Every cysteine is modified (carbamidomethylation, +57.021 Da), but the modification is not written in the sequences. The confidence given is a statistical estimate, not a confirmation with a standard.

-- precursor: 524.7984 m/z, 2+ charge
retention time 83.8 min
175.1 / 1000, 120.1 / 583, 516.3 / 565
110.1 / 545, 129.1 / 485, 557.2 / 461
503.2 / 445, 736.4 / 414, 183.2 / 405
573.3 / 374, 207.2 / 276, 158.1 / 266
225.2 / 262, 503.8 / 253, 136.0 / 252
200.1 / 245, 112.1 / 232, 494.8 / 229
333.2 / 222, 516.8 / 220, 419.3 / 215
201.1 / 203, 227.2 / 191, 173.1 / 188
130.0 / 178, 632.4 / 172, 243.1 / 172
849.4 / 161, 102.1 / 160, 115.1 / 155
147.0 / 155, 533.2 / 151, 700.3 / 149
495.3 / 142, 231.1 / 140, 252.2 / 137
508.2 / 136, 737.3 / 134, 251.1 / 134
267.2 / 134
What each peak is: {"y1": 175.1, "y4": 516.3, "y5": 573.3, "y6": 736.4, "y7": 849.4, "b1": 200.1, "b4": 533.2, "b4^2+": 267.2, "b5": 632.4, "y1-NH3": 158.1, "immonium Y": 136.0, "y6 isotope": 737.3}
Possible identities:
- [Carbamyl]-RIYGVLER, 0.90
PTMs: carbamylation on the N-terminus; Chemical formula: C46H77N15O13; Monoisotopic mass: 1047.5825 Da; Error: -0.3 ppm; Matched intensity: 35%; Source protein: Small ribosomal subunit protein uS4 (rpsD, P0A7W0); Location: 63-70; Protein's organism: Escherichia coli; Precursor neutral mass: 1047.582 Da; Order not fixed by the main ion series: L6-E7

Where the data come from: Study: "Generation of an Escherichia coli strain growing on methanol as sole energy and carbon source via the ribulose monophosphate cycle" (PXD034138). Sample origin: Escherichia coli. Recorded for this sample: material: cells. The sample was digested using trypsin. Data acquired on Orbitrap Fusion Lumos. Fragment masses are of low resolution, good to about 0.5 m/z.